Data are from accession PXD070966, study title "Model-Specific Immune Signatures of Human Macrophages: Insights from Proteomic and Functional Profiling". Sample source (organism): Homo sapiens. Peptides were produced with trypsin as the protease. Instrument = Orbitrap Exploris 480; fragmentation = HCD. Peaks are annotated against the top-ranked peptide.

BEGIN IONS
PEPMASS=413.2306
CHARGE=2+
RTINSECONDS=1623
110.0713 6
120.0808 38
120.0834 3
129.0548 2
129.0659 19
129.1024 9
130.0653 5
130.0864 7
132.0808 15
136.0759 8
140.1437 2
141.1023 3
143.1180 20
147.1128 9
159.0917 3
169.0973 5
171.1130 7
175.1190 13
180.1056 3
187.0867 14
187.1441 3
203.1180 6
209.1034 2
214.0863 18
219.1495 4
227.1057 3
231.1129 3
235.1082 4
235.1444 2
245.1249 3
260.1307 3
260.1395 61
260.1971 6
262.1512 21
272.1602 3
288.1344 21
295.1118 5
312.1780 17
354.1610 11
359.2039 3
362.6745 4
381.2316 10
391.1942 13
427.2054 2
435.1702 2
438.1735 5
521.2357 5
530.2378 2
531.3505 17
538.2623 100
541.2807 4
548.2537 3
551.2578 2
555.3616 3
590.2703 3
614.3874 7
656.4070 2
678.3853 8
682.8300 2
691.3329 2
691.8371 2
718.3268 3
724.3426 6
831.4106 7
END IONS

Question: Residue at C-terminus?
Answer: Lysine (K)

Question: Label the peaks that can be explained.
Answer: y1 +K at 147.11, y2 +L at 260.20, y5 +ASI at 531.35, y6 +M(ox) at 678.39, b2 +FM(ox) at 295.11, y1-H2O at 129.10, y1-NH3 at 130.09, y6-CH4SO at 614.39, b2-CH4SO at 231.11, b4-H2O at 435.17, b5-H2O at 548.25, prec-CH4SO^2 at 381.23, Imm-F at 120.08

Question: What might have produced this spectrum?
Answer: FM(ox)ASILK (95%)

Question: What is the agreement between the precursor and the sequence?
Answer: The theoretical m/z is 413.2306, which gives an error of 0.0 ppm.

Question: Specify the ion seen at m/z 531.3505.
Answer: The annotation at m/z 531.3505 is y5, which stands for the last 5 residues (ASILK), charge 1+.